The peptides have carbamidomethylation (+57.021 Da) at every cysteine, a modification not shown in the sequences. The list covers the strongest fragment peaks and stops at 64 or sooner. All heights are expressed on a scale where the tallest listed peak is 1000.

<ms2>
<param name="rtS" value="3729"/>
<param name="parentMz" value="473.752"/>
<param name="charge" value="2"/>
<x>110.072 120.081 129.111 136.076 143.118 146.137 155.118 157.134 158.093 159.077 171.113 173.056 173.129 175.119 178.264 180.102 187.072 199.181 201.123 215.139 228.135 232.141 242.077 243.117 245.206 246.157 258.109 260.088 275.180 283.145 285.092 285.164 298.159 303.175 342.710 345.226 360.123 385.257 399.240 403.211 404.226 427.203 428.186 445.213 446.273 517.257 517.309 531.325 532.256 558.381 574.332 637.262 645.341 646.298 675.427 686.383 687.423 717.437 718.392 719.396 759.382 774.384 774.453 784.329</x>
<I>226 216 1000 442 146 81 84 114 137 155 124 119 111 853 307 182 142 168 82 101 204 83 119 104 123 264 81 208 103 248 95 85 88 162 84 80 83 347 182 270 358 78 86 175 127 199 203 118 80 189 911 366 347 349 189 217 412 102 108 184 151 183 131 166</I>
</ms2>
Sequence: DGSLGLGATR [0.99]
Modified residues: none; Elemental formula: C38H67N13O15; Monoisotopic mass: 945.4880 Da; Matched intensity: 28%; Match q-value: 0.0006; Neutral mass: 945.489 Da; Order taken from the database: D1-G2, G7-T9
Peak annotations:
ion	m/z
y(1)-NH3	158.093
b(2)	173.056
y(1)	175.119
GLG internal	228.135
b(3)-H2O	242.077
b(3)	260.088
y(4)	404.226
y(5)	517.309
y(6)	574.332
y(7)	687.423
y(8)	774.453

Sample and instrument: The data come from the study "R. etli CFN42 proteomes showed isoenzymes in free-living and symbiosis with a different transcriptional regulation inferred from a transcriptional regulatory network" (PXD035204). Biological source: Rhizobium etli CFN 42. Sample conditions: strain: CFN42; material: free-living cells; setting: free-living culture; time: 6 h growth; medium: minimal medium with ammonium chloride and succinate. The enzyme used for digestion was trypsin. For these measurements the instrument was LTQ and fragmentation was done by HCD.